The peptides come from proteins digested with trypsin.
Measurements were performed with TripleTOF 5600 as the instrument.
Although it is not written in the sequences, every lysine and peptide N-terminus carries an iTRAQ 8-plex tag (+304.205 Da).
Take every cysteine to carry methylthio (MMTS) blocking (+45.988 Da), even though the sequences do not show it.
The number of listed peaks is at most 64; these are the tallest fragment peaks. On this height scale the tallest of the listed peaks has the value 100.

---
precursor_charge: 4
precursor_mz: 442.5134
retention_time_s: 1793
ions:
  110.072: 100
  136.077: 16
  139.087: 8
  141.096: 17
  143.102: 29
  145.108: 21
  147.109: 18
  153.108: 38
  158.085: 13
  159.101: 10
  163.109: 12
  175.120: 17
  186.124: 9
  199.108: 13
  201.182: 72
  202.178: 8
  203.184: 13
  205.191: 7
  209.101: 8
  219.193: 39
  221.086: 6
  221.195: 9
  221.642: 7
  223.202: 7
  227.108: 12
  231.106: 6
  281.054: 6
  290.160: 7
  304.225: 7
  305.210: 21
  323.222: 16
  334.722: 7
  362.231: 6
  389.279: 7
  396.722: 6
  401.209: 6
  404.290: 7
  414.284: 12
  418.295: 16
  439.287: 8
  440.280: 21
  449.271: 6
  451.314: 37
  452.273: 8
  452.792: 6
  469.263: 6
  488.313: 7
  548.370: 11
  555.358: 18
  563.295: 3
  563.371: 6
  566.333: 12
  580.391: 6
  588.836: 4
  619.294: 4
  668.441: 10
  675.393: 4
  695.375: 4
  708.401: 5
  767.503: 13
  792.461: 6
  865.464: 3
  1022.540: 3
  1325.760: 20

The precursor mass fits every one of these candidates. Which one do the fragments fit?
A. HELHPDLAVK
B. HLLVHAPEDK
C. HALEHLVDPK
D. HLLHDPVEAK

Result: B, HLLVHAPEDK. Tally of matched b and y ions: 3 for A, 11 for B, 4 for C and 6 for D.

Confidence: near certain
Labelled peaks: 110.072 -> imm(H), 221.642 -> b1^2, 305.210 -> intact tag, 334.722 -> b3^2, 396.722 -> y4^2, 414.284 -> a1, 451.314 -> y1, 452.792 -> b5^2, 488.313 -> b6^2, 555.358 -> b2, 668.441 -> b3, 695.375 -> y3, 767.503 -> b4, 1325.760 -> y9